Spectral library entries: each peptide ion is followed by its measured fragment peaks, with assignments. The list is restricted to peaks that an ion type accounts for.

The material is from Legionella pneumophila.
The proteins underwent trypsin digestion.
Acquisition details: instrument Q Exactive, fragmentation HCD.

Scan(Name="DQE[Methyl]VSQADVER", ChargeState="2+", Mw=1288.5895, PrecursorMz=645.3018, mz=[175.119, 215.139, 216.098, 225.124, 226.083, 227.066, 243.134, 244.093, 304.162, 369.141, 370.124, 387.151, 403.230, 458.225, 486.219, 518.258, 589.295, 717.353, 787.360, 804.385, 903.454, 1046.511], height=[160, 224, 71, 63, 76, 140, 122, 920, 36, 40, 99, 523, 106, 38, 35, 91, 152, 147, 32, 999, 487, 397], assignment=["y1", "int E[Methyl]V-28", "a2", "int E[Methyl]V-18", "b2-18", "b2-17", "int E[Methyl]V", "b2", "y2", "b3-18", "b3-17", "b3", "y3", "a4", "b4", "y4", "y5", "y6", "y7-17", "y7", "y8", "y9"])
Certainty: good, 90%

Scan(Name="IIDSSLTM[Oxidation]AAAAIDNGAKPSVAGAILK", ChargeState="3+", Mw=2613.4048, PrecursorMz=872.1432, mz=[129.102, 147.113, 187.108, 199.181, 219.080, 227.175, 260.197, 342.202, 403.182, 498.256, 516.267, 798.461, 833.978, 855.530, 869.497, 911.017, 943.015, 961.539, 983.625, 993.539, 1194.629, 1225.725, 1340.753], height=[179, 119, 122, 999, 87, 341, 175, 235, 71, 194, 111, 146, 100, 437, 147, 85, 109, 129, 73, 153, 169, 102, 158], assignment=["y1-18", "y1", "int SV", "a2", "int M[Oxidation]A", "b2", "y2", "b3", "int IDSS", "b5-18", "b5", "y17^2", "y18^2", "y9", "y19^2", "y20-64^2", "y20^2", "y21-64^2", "y10", "y21^2", "y25^2", "y13", "y14"])
Certainty: firm, 99%

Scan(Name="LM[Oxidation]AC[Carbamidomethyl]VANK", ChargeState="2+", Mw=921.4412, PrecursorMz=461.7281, mz=[129.102, 130.086, 147.113, 197.129, 261.127, 261.156, 331.143, 332.193, 429.729, 431.260, 591.292, 662.330, 745.366, 809.364], height=[510, 229, 337, 298, 329, 300, 182, 222, 182, 123, 201, 999, 212, 225], assignment=["y1-18", "y1-17", "y1", "b2-64", "b2", "y2", "int AC[Carbamidomethyl]V", "y3", "prec-64^2", "y4", "y5", "y6", "y7-64", "y7"])
Certainty: firm, 99%

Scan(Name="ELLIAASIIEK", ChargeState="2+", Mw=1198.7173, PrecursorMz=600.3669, mz=[102.055, 129.102, 147.113, 173.129, 183.113, 199.181, 201.123, 215.139, 225.123, 227.175, 243.134, 258.145, 276.155, 338.207, 356.218, 389.239, 589.357, 660.393, 731.430, 844.514, 957.598], height=[166, 235, 198, 156, 135, 408, 259, 787, 121, 373, 999, 112, 129, 155, 217, 140, 186, 265, 829, 321, 221], assignment=["a1", "y1-18", "y1", "int SI-28", "int SI-18", "int LL-28", "int SI", "a2", "b2-18", "int LL", "b2", "y2-18", "y2", "b3-18", "b3", "y3", "y5", "y6", "y7", "y8", "y9"])
Certainty: firm, 99%